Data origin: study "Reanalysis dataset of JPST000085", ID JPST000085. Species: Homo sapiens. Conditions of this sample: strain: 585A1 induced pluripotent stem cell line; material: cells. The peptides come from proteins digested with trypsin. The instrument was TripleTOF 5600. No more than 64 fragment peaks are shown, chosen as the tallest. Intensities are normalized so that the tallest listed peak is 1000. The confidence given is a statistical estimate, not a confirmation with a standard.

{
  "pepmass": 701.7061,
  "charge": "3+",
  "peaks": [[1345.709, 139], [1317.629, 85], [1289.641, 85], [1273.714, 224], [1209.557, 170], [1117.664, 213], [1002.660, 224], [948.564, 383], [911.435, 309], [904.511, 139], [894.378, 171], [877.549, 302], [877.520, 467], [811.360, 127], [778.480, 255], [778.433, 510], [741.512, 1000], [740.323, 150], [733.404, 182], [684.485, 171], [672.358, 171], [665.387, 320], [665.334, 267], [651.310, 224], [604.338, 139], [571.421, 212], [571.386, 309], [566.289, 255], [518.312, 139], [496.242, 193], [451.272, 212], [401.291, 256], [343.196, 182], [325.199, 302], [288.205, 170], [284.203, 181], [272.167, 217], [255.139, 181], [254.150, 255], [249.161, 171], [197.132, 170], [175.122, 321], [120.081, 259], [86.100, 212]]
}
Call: QSTTHLADGPFAVLVDYIR [0.90]
Error: +8.0 ppm; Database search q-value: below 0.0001; Protein match: E3 ubiquitin-protein ligase HUWE1 (HUWE1, Q7Z6Z7)
Labelled peaks:
175.122 → y(1)
288.205 → y(2)
451.272 → y(3)
566.289 → y(4)
778.433 → y(6)
877.520 → y(7)
948.564 → y(8)
911.435 → b(9)
651.310 → b(6)-NH3
894.378 → b(9)-NH3
1209.557 → b(12)-NH3
120.081 → immonium F